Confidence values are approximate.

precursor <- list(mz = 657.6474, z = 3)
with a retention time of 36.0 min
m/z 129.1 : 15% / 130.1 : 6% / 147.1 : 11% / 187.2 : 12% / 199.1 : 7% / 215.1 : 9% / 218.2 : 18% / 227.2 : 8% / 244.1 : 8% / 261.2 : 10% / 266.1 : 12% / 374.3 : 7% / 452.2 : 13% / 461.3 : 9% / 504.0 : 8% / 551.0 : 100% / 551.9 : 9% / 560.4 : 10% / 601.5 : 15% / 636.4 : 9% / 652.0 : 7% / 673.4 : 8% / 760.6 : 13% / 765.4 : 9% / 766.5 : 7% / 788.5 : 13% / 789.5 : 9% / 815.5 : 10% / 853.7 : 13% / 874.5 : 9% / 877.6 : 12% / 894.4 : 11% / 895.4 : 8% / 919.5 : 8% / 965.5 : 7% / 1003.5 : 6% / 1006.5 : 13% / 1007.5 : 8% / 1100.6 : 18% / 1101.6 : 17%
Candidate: HQWPSEEASMDLVKDAK (prob. 0.99)
Molecular formula: C85H131N23O29S; Calculated monoisotopic mass: 1969.9204 Da; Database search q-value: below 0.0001; Order not fixed by the main ion series: H1-Q2, P4-S5, K14-D15
Peak assignments:
m/z 147.1: y1
m/z 218.2: y2
m/z 461.3: y4
m/z 560.4: y5
m/z 673.4: y6
m/z 788.5: y7
m/z 919.5: y8
m/z 1006.5: y9
m/z 504.0: y9^2
m/z 760.6: y14^2
m/z 853.7: y15^2
m/z 266.1: b2
m/z 452.2: b3
m/z 636.4: b5
m/z 765.4: b6
m/z 894.4: b7
m/z 965.5: b8
m/z 877.6: b15^2
m/z 129.1: y1-18
m/z 652.0: p-18^3
m/z 789.5: y7+i
m/z 895.4: b7+i
m/z 1007.5: y9+i

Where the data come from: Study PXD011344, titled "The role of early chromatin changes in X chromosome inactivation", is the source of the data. Biological source: Mus musculus. The sample: strain: TX1072 female embryonic stem cell line or derived clone; material: embryonic stem cell nuclear extract; extract: anti-FLAG immunoprecipitation, on-bead digest. The proteins underwent trypsin digestion. Instrument = Orbitrap Fusion; fragmentation = HCD. The fragment scans are low resolution (about ±0.5 m/z).